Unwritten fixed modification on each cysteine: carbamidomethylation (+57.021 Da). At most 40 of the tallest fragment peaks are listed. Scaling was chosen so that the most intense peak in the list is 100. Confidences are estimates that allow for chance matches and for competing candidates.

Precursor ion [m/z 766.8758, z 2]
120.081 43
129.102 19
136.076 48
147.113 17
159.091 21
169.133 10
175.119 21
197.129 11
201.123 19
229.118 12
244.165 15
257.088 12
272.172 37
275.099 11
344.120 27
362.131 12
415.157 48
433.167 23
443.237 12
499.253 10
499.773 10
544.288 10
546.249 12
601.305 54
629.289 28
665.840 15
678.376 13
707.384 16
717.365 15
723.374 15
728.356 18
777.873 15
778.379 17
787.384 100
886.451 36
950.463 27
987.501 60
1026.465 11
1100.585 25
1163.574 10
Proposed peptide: [Carbamyl]-SSGSALTVWGTGNPR
Est. probability: 0.99
Not ruled out: n/a
PTMs: carbamylation on the N-terminus
Precursor mass error: -0.6 ppm
Source protein: GDP-L-fucose synthase (GFUS, Q13630)
Measured neutral mass: 1531.737 Da
Residues whose order the peaks leave open: S1-G3, G12-N13
Matched peaks: y1 175.119; y2 272.172; y4 443.237; y5 544.288; y6 601.305; y7 787.384; y8 886.451; y9 987.501; y10 1100.585; b3 275.099; b4 362.131; b5 433.167; b6 546.249; b3-H2O 257.088; b4-H2O 344.120; b5-H2O 415.157; b7-H2O 629.289; b8-H2O 728.356; internal-TV 201.123; imm(W) 159.091

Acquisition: The sample analysed here came from Homo sapiens. Sample details: material: cell line; strain: KURAMOCHI. Enzyme: trypsin. MS/MS fragmentation: HCD.